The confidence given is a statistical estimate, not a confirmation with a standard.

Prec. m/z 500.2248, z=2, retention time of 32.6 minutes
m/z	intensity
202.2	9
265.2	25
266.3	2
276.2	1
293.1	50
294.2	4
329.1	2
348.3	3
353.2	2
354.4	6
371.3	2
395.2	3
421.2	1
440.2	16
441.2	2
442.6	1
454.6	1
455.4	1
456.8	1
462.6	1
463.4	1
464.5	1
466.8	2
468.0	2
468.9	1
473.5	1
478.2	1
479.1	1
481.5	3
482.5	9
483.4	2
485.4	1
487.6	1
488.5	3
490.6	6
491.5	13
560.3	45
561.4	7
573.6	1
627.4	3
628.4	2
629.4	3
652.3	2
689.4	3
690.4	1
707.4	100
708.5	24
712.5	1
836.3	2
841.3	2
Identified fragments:
  348.3 y3 +SNK
  560.3 y5 +PD
  707.4 y6 +F
  354.4 y6^2+
  293.1 b2 +YE
  440.2 b3 +F
  689.4 y6-18
  265.2 a2
  491.5 prec-18^2+
  441.2 b3 isotope
  561.4 y5 isotope
  708.5 y6 isotope
Leading candidate: YEFPDSNK [98%]
PTMs: none; Chemical formula: C45H62N10O16; Mass error: +0.5 ppm; Cleavages seen: 3 of 7; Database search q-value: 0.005; Measured neutral mass: 998.435 Da

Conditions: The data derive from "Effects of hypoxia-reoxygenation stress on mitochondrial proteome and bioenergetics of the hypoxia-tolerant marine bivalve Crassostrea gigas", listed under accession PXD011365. Derived from Magallana gigas. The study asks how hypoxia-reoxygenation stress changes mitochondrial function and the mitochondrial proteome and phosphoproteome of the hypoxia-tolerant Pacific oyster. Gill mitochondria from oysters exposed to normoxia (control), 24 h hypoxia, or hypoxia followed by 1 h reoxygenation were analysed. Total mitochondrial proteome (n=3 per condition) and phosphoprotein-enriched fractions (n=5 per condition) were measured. Experimental condition: material: gill mitochondria. The peptides result from digestion with trypsin. Precursors were fragmented using CID. Fragments were measured at unit resolution, so match them within 0.5 m/z.